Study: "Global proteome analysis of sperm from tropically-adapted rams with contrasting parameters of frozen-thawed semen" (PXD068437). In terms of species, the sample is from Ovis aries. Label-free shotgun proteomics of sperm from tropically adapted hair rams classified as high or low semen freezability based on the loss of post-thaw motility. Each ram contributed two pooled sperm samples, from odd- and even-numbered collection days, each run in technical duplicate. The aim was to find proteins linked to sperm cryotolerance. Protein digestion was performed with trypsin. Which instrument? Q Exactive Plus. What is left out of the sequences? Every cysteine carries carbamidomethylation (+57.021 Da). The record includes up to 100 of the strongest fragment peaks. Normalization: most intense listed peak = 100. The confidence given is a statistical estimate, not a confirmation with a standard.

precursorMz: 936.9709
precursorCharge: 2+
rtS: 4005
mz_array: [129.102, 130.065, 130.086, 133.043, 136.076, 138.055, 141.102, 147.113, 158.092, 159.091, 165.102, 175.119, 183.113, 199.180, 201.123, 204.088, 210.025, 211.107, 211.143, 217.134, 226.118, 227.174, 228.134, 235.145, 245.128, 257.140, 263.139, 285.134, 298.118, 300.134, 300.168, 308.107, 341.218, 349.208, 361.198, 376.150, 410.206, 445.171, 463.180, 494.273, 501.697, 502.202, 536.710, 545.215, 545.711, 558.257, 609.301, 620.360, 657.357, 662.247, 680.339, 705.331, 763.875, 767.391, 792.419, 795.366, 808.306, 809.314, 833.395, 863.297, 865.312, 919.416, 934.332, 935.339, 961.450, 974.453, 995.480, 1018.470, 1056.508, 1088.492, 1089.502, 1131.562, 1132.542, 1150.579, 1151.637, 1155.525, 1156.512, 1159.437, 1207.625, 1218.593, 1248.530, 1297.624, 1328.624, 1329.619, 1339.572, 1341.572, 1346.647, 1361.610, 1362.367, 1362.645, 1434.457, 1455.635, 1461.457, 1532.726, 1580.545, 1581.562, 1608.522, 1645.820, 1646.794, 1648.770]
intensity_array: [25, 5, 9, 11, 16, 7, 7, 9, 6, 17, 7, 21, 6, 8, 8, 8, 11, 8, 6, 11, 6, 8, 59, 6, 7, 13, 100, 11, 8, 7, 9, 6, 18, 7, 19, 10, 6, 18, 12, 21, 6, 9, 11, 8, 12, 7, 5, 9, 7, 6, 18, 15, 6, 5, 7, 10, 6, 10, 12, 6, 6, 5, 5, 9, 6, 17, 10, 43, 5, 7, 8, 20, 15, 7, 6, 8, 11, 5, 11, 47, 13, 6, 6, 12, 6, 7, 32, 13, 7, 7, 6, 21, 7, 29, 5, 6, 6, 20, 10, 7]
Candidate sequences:
#1 VQIWQSLGQQSQEWR [confident]
Modified residues: none | Share of listed intensity explained: 32% | Cleavages seen: 11 of 14 | Source protein: Membrane spanning 4-domains A14 (MS4A14, A0AC11BYQ7) | Residues: 598-612 | Protein's organism: Ovis aries | Precursor neutral mass: 1871.927 Da
Peak assignments:
| m/z | ion |
|---|---|
| 228.134 | b2 |
| 1218.593 | y10 |
| 1018.470 | y8 |
| 1346.647 | y11 |
| 1532.726 | y12 |
| 175.119 | y1 |
| 1131.562 | y9 |
| 1645.820 | y13 |
| 361.198 | y2 |
| 341.218 | b3 |
| 159.091 | W immonium |
| 705.331 | y5 |
| 833.395 | y6 |
| 1329.619 | y11-NH3 |
| 211.107 | b2-NH3 |
| 1328.624 | y11-H2O |
| 961.450 | y7 |
| 158.092 | y1-NH3 |